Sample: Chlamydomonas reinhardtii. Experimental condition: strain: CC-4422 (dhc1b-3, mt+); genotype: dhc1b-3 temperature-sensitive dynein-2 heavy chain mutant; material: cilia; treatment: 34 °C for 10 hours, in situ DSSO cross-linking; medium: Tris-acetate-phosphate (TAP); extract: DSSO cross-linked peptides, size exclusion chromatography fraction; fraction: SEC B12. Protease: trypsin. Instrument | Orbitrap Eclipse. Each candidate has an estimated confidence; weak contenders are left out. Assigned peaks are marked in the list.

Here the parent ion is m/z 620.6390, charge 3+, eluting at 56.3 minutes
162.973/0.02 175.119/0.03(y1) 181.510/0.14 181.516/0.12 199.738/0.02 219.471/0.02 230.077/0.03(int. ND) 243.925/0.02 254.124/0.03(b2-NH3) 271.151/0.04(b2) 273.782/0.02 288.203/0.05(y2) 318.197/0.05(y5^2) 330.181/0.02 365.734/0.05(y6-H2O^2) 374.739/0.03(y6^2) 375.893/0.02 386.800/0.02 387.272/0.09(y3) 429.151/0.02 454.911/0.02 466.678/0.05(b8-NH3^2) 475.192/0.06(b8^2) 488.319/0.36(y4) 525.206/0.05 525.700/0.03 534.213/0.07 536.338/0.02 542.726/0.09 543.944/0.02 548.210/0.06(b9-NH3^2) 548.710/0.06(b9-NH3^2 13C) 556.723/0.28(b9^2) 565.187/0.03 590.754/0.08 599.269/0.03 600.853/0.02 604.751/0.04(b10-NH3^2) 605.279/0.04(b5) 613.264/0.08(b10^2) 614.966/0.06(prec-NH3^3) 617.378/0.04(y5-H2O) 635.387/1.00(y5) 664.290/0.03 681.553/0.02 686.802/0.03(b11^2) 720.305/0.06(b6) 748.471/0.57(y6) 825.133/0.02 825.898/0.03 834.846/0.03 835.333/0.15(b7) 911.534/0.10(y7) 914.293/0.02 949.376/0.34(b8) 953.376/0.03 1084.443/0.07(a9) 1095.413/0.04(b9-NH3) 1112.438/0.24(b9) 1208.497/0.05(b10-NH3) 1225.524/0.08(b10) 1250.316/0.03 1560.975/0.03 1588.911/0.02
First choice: NRYGNDDNYLFTVIR (prob. 0.99)
Modifications: none
Chemical formula: C82H122N24O26
Mass error: -0.6 ppm
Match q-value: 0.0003